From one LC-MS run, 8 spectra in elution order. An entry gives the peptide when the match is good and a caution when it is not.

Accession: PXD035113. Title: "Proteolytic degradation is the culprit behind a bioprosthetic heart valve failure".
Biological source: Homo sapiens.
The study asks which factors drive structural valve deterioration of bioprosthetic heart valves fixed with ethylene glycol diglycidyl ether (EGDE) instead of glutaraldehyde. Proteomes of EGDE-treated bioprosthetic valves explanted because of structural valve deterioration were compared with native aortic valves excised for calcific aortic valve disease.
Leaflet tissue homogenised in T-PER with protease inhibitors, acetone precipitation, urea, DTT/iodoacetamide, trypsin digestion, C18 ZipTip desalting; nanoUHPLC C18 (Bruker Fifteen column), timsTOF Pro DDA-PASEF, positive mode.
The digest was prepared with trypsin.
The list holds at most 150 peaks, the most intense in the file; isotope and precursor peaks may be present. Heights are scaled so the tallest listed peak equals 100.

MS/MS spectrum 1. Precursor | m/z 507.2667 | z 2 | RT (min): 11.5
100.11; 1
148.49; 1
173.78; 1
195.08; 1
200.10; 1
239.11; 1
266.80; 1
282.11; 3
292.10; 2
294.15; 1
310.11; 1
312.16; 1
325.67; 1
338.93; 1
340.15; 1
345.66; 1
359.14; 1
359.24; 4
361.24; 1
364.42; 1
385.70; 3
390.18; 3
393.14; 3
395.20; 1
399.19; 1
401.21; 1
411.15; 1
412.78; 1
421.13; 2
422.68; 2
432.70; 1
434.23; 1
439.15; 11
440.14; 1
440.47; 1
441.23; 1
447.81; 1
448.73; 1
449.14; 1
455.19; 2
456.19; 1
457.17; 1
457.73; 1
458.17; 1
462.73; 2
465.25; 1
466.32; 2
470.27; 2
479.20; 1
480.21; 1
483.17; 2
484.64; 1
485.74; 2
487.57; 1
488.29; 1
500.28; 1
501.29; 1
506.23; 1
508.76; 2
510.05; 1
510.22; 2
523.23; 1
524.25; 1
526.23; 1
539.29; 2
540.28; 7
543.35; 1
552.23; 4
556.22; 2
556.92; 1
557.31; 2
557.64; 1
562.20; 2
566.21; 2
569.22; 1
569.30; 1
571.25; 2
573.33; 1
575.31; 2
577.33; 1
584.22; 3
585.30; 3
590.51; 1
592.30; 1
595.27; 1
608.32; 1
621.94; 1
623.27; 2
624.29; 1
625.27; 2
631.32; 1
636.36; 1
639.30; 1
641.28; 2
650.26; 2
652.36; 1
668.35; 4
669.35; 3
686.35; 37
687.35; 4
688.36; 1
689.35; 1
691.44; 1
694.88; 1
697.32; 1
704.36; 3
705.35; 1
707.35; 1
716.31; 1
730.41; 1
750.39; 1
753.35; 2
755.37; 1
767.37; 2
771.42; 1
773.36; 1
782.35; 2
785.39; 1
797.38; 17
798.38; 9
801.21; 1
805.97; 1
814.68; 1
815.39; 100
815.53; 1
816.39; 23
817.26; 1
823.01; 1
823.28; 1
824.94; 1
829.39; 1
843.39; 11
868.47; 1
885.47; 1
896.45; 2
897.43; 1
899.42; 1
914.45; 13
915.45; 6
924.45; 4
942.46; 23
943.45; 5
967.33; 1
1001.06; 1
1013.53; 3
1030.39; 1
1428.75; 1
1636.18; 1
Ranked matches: unidentified

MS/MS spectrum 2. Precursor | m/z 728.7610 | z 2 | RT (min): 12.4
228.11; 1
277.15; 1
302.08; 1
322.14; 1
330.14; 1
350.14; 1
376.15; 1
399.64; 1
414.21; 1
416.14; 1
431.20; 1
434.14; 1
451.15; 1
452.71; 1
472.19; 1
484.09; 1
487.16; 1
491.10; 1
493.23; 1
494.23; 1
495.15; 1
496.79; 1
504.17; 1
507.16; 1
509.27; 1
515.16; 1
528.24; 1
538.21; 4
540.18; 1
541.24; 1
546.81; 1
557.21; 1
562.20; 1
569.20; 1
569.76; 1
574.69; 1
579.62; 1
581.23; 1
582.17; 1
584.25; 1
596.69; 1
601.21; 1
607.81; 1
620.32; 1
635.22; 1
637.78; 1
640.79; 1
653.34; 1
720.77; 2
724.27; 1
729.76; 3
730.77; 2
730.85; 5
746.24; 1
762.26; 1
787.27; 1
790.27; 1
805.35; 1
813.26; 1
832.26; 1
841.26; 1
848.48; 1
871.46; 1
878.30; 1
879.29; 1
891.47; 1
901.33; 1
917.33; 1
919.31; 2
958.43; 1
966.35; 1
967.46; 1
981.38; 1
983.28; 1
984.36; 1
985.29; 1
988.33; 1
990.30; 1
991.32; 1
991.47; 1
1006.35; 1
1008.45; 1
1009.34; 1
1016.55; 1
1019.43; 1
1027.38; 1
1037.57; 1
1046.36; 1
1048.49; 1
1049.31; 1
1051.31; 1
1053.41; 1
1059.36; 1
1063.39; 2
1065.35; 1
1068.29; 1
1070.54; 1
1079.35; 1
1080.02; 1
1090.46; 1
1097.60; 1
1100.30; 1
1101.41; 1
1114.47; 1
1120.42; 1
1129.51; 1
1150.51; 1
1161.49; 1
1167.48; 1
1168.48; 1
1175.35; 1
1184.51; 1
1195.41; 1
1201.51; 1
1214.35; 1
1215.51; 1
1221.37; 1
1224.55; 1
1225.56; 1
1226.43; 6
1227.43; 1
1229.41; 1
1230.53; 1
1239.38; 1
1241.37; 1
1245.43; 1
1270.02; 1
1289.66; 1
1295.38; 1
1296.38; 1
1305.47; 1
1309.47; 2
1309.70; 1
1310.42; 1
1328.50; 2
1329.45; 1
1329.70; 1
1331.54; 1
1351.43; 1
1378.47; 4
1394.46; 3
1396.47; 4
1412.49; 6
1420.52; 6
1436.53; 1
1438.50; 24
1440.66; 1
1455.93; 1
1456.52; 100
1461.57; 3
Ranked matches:
1) ETYGEMADC[Carbamidomethyl]C[Carbamidomethyl]AK + a sodium ion in place of a proton (+21.982 Da) (site open) (confidence 0.40)
2) none of these (confidence 0.60)
Annotated peaks:
m/z 538.21: y(4)
m/z 724.27: y(6)
m/z 984.36: y(8)
m/z 1305.47: y(11)
m/z 416.14: b(3)
m/z 919.31: b(8)
m/z 1079.35: b(9)
m/z 1239.38: b(10)
m/z 1310.42: b(11)
m/z 635.22: y(5)-18
m/z 966.35: y(8)-18
m/z 1221.37: b(10)-18
m/z 1456.52: precursor

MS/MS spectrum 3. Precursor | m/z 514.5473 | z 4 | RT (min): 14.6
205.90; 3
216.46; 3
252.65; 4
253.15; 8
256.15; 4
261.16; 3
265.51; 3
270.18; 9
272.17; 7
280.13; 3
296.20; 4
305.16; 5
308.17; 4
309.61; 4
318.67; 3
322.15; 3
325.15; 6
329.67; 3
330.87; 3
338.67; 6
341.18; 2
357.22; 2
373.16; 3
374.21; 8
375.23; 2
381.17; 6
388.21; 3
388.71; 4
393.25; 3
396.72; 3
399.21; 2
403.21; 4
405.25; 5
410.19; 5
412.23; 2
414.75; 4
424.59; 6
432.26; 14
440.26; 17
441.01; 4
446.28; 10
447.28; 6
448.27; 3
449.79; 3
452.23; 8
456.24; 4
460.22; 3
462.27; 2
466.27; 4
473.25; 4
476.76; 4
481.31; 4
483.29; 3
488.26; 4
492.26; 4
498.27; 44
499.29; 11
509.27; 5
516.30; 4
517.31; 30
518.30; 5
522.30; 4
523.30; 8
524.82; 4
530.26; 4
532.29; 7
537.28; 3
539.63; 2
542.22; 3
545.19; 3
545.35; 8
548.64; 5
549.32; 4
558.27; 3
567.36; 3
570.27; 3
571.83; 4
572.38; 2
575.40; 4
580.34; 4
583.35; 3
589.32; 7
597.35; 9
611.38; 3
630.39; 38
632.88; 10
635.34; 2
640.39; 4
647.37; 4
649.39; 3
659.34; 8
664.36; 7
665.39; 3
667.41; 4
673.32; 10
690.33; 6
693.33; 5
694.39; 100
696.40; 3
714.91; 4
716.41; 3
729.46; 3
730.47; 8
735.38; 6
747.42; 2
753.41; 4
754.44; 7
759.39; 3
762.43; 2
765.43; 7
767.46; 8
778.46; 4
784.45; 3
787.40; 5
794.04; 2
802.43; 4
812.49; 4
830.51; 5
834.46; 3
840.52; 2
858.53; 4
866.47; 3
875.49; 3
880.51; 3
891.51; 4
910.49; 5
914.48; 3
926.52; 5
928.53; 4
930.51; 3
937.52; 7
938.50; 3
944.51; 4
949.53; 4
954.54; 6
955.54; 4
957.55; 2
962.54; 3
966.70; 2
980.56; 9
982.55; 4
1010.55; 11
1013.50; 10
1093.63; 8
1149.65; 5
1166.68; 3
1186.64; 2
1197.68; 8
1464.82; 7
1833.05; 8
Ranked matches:
1) KVSPHSGVVALTK[Carbamidomethyl]PVPEPR (confidence 0.90)
Formula: C92H155N27O26 | Theoretical neutral mass: 2054.1637 Da | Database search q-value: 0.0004 | Source protein: Isoform C of Fibulin-1 (FBLN1, P23142-4) | Species: Homo sapiens
Annotated peaks:
m/z 272.17: y(2)
m/z 498.27: y(4)
m/z 694.39: y(6)
m/z 440.26: y(7)^2
m/z 980.56: y(8)
m/z 1093.63: y(9)
m/z 548.64: y(15)^3
m/z 549.32: b(5)
m/z 318.67: b(6)^2
m/z 396.72: b(8)^2
m/z 891.51: b(9)
m/z 962.54: b(10)
m/z 532.29: b(5)-17
m/z 338.67: b(7)-17^2
m/z 388.21: b(8)-17^2
m/z 944.51: b(10)-18
m/z 473.25: b(10)-17^2
m/z 483.29: internal-TK[Carbamidomethyl]PV

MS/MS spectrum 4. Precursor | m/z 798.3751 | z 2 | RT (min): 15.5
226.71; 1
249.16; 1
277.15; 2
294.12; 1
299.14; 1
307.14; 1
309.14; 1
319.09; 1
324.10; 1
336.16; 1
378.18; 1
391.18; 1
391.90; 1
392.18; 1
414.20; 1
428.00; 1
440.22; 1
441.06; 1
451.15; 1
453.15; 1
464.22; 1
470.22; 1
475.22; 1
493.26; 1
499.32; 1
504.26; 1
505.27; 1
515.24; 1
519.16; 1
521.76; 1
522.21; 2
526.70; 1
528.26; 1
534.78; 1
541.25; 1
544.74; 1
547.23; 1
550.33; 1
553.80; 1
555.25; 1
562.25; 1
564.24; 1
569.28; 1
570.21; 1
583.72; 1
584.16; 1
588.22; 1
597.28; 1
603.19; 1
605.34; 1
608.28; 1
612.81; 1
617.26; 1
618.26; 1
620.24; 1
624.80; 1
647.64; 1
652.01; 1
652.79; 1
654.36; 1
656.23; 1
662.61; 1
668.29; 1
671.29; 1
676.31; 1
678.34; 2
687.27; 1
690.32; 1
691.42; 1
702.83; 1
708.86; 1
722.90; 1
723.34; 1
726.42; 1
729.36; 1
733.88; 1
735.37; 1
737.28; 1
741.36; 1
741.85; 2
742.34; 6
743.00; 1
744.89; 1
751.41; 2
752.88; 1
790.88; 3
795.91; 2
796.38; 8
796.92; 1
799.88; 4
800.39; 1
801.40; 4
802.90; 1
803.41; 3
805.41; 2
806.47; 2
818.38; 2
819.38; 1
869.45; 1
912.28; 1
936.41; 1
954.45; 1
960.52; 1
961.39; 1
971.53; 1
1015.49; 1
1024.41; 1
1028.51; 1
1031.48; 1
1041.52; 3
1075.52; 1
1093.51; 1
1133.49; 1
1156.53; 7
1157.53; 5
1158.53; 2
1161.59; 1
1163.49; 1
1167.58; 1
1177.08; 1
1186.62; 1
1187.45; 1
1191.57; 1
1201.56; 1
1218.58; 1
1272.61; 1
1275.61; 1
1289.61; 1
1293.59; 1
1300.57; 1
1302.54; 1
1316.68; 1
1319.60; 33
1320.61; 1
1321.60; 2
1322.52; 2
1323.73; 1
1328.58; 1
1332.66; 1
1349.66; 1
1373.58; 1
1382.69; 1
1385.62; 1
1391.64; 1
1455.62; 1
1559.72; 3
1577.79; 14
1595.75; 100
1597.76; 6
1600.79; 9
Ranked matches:
1) IYYN[Deamidated]GDKVTYAC[Carbamidomethyl]K (confidence 0.98)
Formula: C72H106N16O23S | Theoretical neutral mass: 1594.7337 Da | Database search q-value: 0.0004 | Source protein: Coagulation factor XIII B chain (F13B, P05160) | Species: Homo sapiens
Annotated peaks:
m/z 307.14: y(2)
m/z 378.18: y(3)
m/z 541.25: y(4)
m/z 741.36: y(6)
m/z 869.45: y(7)
m/z 1041.52: y(9)
m/z 1156.53: y(10)
m/z 1319.60: y(11)
m/z 277.15: b(2)
m/z 440.22: b(3)
m/z 555.25: b(4)
m/z 954.45: b(8)
m/z 528.26: b(9)^2
m/z 1218.58: b(10)
m/z 1289.61: b(11)
m/z 723.34: y(6)-18
m/z 1201.56: b(10)-17
m/z 249.16: a(2)
m/z 1595.75: precursor
m/z 336.16: internal-TYA
m/z 451.15: internal-YN[Deamidated]GD
m/z 1157.53: y(10) 13C
m/z 1158.53: y(10) 13C2
m/z 1320.61: y(11) 13C

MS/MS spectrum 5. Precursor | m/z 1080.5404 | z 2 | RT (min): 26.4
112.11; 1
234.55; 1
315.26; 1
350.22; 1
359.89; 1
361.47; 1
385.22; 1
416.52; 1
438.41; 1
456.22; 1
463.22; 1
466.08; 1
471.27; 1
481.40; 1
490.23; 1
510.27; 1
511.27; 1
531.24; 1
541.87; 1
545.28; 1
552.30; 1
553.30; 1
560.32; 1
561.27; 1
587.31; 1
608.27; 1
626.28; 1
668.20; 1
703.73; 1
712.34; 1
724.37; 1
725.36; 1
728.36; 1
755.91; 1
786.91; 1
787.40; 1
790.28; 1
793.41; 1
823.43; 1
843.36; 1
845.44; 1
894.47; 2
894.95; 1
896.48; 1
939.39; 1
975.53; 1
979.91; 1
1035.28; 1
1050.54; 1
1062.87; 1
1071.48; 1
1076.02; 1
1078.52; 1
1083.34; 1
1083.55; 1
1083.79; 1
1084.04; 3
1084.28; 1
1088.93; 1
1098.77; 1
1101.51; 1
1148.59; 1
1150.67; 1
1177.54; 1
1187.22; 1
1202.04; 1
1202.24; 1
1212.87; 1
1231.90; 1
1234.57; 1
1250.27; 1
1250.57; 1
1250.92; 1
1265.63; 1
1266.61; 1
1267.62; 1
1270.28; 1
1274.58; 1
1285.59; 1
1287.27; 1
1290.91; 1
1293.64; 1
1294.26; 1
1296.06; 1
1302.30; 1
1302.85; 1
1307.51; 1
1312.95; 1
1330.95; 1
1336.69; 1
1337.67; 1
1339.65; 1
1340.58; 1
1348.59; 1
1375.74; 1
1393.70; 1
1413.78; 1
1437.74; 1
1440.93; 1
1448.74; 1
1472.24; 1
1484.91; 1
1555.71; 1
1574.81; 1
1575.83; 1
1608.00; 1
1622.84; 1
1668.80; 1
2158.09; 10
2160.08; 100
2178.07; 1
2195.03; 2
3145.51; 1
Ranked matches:
1) AEATTLHVAPQGTAMAVSTFR selected as M+1 (confidence 0.45)
2) AEATTLHVAPQ[Deamidated]GTAMAVSTFR (confidence 0.10)
3) none of these (confidence 0.45)
Annotated peaks under the best match:
m/z 510.27: y(4)
m/z 1265.63: y(12)
m/z 1336.69: y(13)
m/z 786.91: y(15)^2
m/z 587.31: b(6)
m/z 724.37: b(7)
m/z 823.43: b(8)
m/z 894.47: b(9)
m/z 793.41: y(7)-18
m/z 456.22: b(5)-18
m/z 511.27: y(4) 13C
m/z 725.36: b(7) 13C

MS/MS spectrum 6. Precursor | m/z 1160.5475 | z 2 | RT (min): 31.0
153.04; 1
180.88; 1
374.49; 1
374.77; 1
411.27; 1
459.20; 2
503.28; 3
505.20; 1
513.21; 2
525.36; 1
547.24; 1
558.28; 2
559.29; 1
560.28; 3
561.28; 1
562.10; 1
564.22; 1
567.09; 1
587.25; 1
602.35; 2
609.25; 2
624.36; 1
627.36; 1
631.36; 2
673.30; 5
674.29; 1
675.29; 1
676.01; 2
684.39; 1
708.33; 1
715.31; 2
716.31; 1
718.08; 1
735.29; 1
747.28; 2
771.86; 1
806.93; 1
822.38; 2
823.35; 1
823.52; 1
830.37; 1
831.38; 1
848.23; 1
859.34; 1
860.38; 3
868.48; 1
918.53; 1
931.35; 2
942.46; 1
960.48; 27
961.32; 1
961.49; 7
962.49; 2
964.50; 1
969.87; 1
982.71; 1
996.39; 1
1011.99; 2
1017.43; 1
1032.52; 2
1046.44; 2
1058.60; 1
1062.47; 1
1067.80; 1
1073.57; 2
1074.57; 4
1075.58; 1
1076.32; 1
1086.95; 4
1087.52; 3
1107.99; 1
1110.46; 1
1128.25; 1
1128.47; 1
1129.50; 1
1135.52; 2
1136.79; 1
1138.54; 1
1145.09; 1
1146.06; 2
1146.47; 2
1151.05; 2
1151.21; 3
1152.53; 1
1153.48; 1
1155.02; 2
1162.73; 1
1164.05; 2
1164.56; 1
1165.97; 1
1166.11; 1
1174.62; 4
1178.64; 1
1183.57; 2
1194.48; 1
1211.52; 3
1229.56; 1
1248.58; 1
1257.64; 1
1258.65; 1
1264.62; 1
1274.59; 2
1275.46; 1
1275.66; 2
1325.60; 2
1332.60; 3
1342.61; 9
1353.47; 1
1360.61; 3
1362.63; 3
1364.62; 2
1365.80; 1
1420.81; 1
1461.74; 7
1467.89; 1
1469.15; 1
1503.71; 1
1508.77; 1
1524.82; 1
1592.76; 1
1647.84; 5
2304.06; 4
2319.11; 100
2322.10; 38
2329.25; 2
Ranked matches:
1) [Carbamidomethyl]-IQC[Carbamidomethyl]VDGEWTTLPTC[Carbamidomethyl]VEQVK (confidence 0.70)
2) none of these (confidence 0.30)
Annotated peaks:
m/z 503.28: y(4)
m/z 602.35: y(5)
m/z 960.48: y(8)
m/z 1073.57: y(9)
m/z 1174.62: y(10)
m/z 1275.66: y(11)
m/z 1461.74: y(12)
m/z 1647.84: y(14)
m/z 459.20: b(3)
m/z 558.28: b(4)
m/z 673.30: b(5)
m/z 1146.47: b(9)
m/z 1360.61: b(11)
m/z 942.46: y(8)-18
m/z 1257.64: y(11)-18
m/z 1128.47: b(9)-18
m/z 1342.61: b(11)-18
m/z 587.25: internal-PTC[Carbamidomethyl]VE
m/z 715.31: internal-PTC[Carbamidomethyl]VEQ
m/z 716.31: internal-PTC[Carbamidomethyl]VEQ 13C
m/z 961.49: y(8) 13C
m/z 962.49: y(8) 13C2
m/z 1258.65: y(11)-18 13C

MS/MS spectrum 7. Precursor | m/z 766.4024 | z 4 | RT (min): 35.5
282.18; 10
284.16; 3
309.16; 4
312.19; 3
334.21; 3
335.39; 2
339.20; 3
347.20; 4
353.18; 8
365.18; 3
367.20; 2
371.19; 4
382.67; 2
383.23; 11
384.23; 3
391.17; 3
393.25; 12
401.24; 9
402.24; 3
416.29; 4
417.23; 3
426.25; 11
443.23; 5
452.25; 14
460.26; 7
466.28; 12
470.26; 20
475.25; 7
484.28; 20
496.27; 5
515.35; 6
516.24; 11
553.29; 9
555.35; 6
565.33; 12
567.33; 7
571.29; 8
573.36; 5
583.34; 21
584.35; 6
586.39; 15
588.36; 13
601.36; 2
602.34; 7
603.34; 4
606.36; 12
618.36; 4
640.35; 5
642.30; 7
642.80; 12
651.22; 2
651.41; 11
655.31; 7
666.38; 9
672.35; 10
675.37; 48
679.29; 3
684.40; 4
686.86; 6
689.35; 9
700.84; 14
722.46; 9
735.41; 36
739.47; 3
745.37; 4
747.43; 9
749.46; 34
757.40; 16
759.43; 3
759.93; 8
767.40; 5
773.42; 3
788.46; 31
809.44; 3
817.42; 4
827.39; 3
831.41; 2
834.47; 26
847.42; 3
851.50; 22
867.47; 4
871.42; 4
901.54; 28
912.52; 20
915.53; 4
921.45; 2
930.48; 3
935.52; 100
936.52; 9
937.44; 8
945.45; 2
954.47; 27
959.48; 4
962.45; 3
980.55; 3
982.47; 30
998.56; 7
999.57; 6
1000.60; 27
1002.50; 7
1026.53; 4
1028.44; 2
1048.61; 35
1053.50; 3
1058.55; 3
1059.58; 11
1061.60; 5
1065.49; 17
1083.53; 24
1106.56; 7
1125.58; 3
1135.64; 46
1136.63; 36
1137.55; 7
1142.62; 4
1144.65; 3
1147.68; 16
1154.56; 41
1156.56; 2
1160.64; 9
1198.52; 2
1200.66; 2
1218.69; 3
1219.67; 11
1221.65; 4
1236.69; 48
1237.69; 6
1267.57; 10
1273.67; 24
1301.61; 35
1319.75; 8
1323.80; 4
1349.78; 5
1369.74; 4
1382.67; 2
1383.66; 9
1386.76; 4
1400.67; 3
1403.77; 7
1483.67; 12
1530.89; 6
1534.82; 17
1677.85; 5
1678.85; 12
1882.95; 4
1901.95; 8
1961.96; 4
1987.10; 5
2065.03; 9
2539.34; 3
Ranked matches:
1) Q[Deamidated]TAC[Carbamidomethyl]KPEIAYAYKVSITSITVENVFVK selected as M+2 (confidence 0.75)
2) QTAC[Carbamidomethyl]KPEIAYAYKVSITSITVENVFVK selected as M+3 (confidence 0.15)
Source protein: Complement C5 (C5, P01031) | Species: Homo sapiens
Annotated peaks under the best match:
m/z 393.25: y(3)
m/z 606.36: y(5)
m/z 735.41: y(6)
m/z 834.47: y(7)
m/z 935.52: y(8)
m/z 1048.61: y(9)
m/z 1135.64: y(10)
m/z 1236.69: y(11)
m/z 1349.78: y(12)
m/z 571.29: b(15)^3
m/z 666.38: y(12)-18^2
m/z 759.43: y(14)-18^2
m/z 759.93: y(14)-17^2
m/z 982.47: b(9)-18
m/z 847.42: b(15)-18^2
m/z 936.52: y(8) 13C
m/z 1136.63: y(10) 13C
m/z 1237.69: y(11) 13C

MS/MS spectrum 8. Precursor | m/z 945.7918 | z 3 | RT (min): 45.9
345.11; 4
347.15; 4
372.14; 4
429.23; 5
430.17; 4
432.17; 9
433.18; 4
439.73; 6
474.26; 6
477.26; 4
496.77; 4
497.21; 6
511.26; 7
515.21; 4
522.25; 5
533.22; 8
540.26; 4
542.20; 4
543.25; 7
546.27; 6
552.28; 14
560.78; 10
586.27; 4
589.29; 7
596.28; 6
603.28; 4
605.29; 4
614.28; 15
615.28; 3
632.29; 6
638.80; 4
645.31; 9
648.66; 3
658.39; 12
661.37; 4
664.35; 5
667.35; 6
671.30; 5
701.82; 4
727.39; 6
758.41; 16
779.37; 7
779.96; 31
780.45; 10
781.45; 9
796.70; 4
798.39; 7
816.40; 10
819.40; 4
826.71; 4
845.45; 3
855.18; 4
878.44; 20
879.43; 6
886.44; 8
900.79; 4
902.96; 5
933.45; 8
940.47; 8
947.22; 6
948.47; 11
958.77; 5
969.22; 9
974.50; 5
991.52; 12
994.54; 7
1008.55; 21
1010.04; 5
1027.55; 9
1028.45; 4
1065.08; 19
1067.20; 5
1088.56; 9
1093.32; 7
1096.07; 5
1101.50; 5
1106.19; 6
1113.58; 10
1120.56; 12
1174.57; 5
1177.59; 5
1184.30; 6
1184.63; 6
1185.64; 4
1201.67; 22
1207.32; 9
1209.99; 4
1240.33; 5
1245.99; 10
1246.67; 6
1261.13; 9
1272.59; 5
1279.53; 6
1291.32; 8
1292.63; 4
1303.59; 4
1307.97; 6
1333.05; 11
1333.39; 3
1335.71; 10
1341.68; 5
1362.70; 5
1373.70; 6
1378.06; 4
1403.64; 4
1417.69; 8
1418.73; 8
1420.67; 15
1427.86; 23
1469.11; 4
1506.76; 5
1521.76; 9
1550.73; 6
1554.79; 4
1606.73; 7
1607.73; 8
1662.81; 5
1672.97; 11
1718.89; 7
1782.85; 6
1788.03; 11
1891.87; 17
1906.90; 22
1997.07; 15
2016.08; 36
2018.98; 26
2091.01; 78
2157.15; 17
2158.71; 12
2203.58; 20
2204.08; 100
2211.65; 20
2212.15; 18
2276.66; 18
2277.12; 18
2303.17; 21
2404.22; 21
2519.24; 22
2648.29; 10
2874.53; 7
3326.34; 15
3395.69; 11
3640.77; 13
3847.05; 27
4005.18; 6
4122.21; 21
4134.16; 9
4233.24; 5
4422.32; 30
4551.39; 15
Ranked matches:
1) STQDTVIALD[Carbamidomethyl]ALSAYWIASHTTEER (confidence 0.25)
2) STQDTVIALDALSAYWIASH[Carbamidomethyl]TTEER (confidence 0.05)
3) none of these (confidence 0.70)
Annotated peaks under the best match:
m/z 1550.73: y(13)
m/z 1906.90: y(16)
m/z 2091.01: y(18)
m/z 2204.08: y(19)
m/z 2303.17: y(20)
m/z 2404.22: y(21)
m/z 2519.24: y(22)
m/z 432.17: b(4)
m/z 533.22: b(5)
m/z 632.29: b(6)
m/z 816.40: b(8)
m/z 515.21: b(5)-18
m/z 614.28: b(6)-18
m/z 433.18: b(4) 13C
m/z 615.28: b(6)-18 13C